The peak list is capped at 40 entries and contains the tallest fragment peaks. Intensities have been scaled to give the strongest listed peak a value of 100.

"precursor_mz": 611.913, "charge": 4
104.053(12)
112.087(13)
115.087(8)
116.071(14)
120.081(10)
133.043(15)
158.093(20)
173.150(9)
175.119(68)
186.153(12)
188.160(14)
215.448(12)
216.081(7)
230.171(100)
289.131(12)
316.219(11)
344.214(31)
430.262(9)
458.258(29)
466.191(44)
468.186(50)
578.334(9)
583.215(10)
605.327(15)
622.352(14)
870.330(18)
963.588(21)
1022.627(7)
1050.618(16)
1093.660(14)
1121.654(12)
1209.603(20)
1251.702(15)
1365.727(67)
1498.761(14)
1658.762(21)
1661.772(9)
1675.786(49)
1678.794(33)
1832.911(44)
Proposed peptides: {"[+229.1629]-SSIIGK[+229.1629]K[+229.1629]K[+229.1629]PAAAK[+229.1629]": "low"}
Ions assigned: tag ion at 230.171

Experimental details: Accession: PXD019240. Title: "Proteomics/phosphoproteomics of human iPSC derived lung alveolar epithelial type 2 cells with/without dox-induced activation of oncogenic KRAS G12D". This sample is of Homo sapiens origin. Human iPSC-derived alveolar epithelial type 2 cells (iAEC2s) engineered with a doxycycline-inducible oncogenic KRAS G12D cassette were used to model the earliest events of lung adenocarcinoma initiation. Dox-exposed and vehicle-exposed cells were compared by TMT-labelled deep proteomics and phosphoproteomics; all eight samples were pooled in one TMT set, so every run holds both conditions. Conditions of this sample: strain: iPSC line with NKX2-1 GFP and SFTPC tdTomato reporters; material: iPSC-derived alveolar epithelial type 2 cells; genotype: doxycycline-inducible KRAS G12D in AAVS1; extract: whole proteome; tmt mix: doxycycline vs vehicle. Proteolysis: trypsin. Data acquired on Q Exactive HF-X. Fragment m/z values are singly charged equivalents where a charge could be assigned, and as recorded otherwise.